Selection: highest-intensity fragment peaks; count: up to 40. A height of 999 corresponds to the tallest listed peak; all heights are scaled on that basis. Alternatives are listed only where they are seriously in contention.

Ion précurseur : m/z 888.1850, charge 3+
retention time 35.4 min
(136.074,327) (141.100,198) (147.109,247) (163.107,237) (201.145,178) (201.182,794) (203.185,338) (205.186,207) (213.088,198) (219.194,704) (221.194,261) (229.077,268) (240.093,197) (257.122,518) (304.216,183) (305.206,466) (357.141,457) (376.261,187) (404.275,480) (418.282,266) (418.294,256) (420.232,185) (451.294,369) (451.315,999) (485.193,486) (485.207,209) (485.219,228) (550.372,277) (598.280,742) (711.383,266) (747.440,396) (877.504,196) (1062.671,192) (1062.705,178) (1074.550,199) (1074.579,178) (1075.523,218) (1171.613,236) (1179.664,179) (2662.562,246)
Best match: [iTRAQ8plex]-VLGK[iTRAQ8plex]LDGVESYDVDLK[iTRAQ8plex]
Reliability: 60%
Not ruled out: -
Observed mass: 2661.533 Da
Assignments:
(136.074,327)(immonium Y) (141.100,198)(none) (147.109,247)(none) (163.107,237)(none) (201.145,178)(none) (201.182,794)(none) (203.185,338)(none) (205.186,207)(none) (213.088,198)(none) (219.194,704)(none) (221.194,261)(none) (229.077,268)(none) (240.093,197)(none) (257.122,518)(none) (304.216,183)(none) (305.206,466)(none) (357.141,457)(none) (376.261,187)(none) (404.275,480)(b1) (418.282,266)(none) (418.294,256)(none) (420.232,185)(none) (451.294,369)(none) (451.315,999)(y1) (485.193,486)(none) (485.207,209)(none) (485.219,228)(none) (550.372,277)(none) (598.280,742)(none) (711.383,266)(none) (747.440,396)(none) (877.504,196)(none) (1062.671,192)(none) (1062.705,178)(none) (1074.550,199)(none) (1074.579,178)(none) (1075.523,218)(none) (1171.613,236)(none) (1179.664,179)(none) (2662.562,246)(none)

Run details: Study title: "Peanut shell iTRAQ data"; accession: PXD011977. The sample was taken from Arachis hypogaea. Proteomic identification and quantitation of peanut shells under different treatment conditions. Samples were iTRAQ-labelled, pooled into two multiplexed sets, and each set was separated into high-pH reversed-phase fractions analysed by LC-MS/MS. enzyme=trypsin. Mass spectrometer used: TripleTOF 5600.